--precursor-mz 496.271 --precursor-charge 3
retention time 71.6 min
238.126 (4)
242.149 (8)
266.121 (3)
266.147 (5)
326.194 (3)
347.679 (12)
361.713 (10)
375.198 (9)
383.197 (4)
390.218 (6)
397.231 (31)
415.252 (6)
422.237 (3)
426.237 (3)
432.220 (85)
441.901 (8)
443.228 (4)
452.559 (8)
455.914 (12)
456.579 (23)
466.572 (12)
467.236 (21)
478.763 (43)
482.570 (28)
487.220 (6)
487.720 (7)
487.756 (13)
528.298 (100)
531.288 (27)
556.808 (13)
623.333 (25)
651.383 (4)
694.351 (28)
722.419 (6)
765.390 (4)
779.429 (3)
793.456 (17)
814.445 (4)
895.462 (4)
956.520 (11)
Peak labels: 375.198 is y3 +EAR; 432.220 is y4 +G; 531.288 is y5 +V; 266.147 is y5++; 694.351 is y6 +Y; 347.679 is y6++; 765.390 is y7 +A; 383.197 is y7++; 623.333 is y12++; 242.149 is b2 +LQ; 651.383 is b6; 722.419 is b7 +A; 793.456 is b8 +A; 956.520 is b9 +Y
Assignment: LQPLAQAAYVGEAR
Assignment confidence: 99%
Other candidates: none close
Modified residues: none
Monoisotopic mass: 1485.7940 Da
Bonds covered: 7 of 13
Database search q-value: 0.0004
Protein: Programmed cell death 7 (Pdcd7, Q3U2X6)
Residues whose order the peaks leave open: L1-Q2, P3-Q6, E12-R14

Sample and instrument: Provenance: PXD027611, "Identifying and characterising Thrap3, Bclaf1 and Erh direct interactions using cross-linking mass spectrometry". The origin of the sample is Mus musculus. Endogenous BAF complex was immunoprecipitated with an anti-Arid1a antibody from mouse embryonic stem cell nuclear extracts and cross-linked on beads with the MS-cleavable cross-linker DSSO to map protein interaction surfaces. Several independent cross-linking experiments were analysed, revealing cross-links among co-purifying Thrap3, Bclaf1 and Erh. Sample details: strain: mouse embryonic stem cells; material: nuclear extract; treatment: DSSO cross-linking; extract: anti-ARID1A immunoprecipitation, high-pH reversed-phase fractionated. The protein sample was treated with trypsin for digestion. Run on Orbitrap Fusion Lumos, fragmented with CID.